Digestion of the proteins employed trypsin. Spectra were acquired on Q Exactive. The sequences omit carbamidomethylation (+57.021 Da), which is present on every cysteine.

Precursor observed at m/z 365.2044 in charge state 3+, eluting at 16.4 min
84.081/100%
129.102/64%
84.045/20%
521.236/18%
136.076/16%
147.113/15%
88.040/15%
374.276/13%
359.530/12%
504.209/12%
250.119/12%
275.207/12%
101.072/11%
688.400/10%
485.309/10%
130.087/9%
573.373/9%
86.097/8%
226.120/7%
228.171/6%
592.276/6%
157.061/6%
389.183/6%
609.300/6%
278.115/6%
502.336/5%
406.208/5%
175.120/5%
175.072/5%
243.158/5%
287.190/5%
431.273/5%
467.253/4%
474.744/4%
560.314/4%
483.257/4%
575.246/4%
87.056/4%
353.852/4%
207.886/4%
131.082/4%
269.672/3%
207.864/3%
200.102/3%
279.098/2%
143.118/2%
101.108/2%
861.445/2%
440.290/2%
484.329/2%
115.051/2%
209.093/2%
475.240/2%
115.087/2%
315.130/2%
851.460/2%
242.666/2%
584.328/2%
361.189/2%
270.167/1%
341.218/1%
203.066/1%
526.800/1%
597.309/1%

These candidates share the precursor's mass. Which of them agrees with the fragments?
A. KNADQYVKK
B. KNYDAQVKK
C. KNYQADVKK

Select B (KNYDAQVKK). Looking at matched b and y ions, we get 5 for A, 12 for B and 7 for C.

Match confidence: near certain
Fragment ions:
* 84.05 = Q-NH3 immonium
* 84.08 = K-NH3 immonium
* 87.06 = N immonium
* 88.04 = D immonium
* 101.07 = Q immonium
* 101.11 = a1
* 129.10 = y1-H2O
* 130.09 = y1-NH3
* 136.08 = Y immonium
* 147.11 = y1
* 226.12 = b2-NH3
* 243.16 = y4-NH3 2+
* 275.21 = y2
* 287.19 = y5 2+
* 315.13 = internal DAQ
* 359.53 = precursor-NH3 3+
* 374.28 = y3
* 389.18 = b3-NH3
* 406.21 = b3
* 474.74 = y8-NH3 2+
* 483.26 = y8 2+
* 485.31 = y4-NH3
* 502.34 = y4
* 504.21 = b4-NH3
* 521.24 = b4
* 573.37 = y5
* 575.25 = b5-NH3
* 592.28 = b5
* 688.40 = y6
* 851.46 = y7